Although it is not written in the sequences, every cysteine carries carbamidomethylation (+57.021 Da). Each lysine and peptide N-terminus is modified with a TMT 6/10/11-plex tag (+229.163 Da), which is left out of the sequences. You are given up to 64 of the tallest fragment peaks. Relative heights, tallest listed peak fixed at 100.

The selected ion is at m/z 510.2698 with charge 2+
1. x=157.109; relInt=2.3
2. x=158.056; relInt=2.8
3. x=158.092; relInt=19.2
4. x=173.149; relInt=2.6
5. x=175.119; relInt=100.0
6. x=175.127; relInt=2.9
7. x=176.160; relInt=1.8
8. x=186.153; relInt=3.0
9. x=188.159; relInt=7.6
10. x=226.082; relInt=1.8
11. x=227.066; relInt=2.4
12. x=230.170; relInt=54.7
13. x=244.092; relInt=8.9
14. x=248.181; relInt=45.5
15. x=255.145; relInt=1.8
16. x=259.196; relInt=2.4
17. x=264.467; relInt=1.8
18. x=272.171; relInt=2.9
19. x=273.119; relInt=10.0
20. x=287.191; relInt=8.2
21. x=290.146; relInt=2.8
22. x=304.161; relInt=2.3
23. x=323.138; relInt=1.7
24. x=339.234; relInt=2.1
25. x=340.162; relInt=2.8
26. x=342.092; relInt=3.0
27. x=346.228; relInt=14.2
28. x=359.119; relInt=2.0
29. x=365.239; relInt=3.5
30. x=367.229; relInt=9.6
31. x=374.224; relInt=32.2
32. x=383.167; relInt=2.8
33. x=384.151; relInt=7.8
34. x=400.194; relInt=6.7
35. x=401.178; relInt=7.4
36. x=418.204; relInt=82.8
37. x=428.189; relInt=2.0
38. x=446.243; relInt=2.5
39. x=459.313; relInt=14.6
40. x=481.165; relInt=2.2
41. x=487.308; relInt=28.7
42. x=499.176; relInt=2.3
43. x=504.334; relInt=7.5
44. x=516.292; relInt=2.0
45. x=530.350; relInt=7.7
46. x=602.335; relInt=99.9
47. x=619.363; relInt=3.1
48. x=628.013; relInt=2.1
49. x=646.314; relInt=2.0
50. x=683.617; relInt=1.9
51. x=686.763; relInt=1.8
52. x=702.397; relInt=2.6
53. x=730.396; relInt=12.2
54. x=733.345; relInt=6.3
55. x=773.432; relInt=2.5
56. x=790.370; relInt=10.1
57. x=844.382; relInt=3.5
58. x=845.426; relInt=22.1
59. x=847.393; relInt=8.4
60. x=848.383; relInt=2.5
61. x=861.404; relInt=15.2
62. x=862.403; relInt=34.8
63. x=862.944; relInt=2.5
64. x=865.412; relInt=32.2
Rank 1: GSLDQDR
Match confidence: high, 99%
Other candidates: none
Modifications: only the fixed ones; Chemical formula: C38[13C]4H71N12[15N]O16; Calculated monoisotopic mass: 1018.5246 Da; Matched intensity: 68%; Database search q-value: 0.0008; From protein: Glutathione synthetase (GSS, P48637); Taxon: Homo sapiens; Observed mass: 1018.525 Da; Residues the ladder does not order: none
Peak identities: 157.11 = y1-18, 158.09 = y1-17, 175.12 = y1, 230.17 = whole tag, 244.09 = DQ internal, 259.20 = a1, 273.12 = y2-17, 287.19 = b1, 290.15 = y2, 346.23 = a2, 359.12 = DQD internal, 374.22 = b2, 400.19 = y3-18, 401.18 = y3-17, 418.20 = y3, 459.31 = a3, 487.31 = b3, 602.34 = b4, 646.31 = y5, 702.40 = a5, 730.40 = b5, 733.35 = y6, 845.43 = b6

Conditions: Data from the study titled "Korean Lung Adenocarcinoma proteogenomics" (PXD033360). The sample originates from Homo sapiens. enzyme=trypsin. The instrument was Q Exactive, and the fragmentation method was HCD.